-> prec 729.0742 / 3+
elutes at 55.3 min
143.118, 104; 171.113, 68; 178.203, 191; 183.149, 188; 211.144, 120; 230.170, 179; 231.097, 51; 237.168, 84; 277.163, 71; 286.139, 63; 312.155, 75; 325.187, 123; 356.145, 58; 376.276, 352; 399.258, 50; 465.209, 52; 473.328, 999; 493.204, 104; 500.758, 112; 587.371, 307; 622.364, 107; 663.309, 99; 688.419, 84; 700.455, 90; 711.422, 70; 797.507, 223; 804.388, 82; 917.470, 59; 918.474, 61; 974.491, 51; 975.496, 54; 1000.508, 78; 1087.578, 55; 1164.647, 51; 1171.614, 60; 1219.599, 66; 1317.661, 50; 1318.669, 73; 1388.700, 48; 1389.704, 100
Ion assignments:
376.276	y1+
473.328	y2+
237.168	y2++
587.371	y3+
700.455	y4+
797.507	y5+
399.258	y5++
171.113	b2+
663.309	b6+
974.491	b9+
1087.578	b10+
1317.661	b12+
1388.700	b13+
143.118	a2+
183.149	internal PL-CO
211.144	internal PL
231.097	internal TE
325.187	internal PLN
356.145	internal PEE
465.209	internal EHPT
493.204	internal PEEH
230.170	whole tag
975.496	b9+ M+1
1318.669	b12+ M+1
Sequences that fit:
* VAPEEHPTLLTEAPLNPK[+229.1629] (confidence 99%)
Formula: C96[13C]4H162N23[15N]O30
Monoisotopic mass: 2184.1993 Da
Error: +0.7 ppm
Bond coverage: 10 of 17
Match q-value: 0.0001
Stretches of unproven order: V1-A2, P3-H6, P7-L9, T11-E12

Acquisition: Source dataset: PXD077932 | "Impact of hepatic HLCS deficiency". The sample was obtained from Mus musculus. Sample conditions: run type: fraction series; material: liver; genotype: Hlcs floxed; time: 24 h fasted; tmt mix: eGFP-injected control and iCre-injected Hlcs liver knockout; fraction: 18. The protein sample was treated with trypsin for digestion. Acquisition: HCD on Orbitrap Fusion Lumos.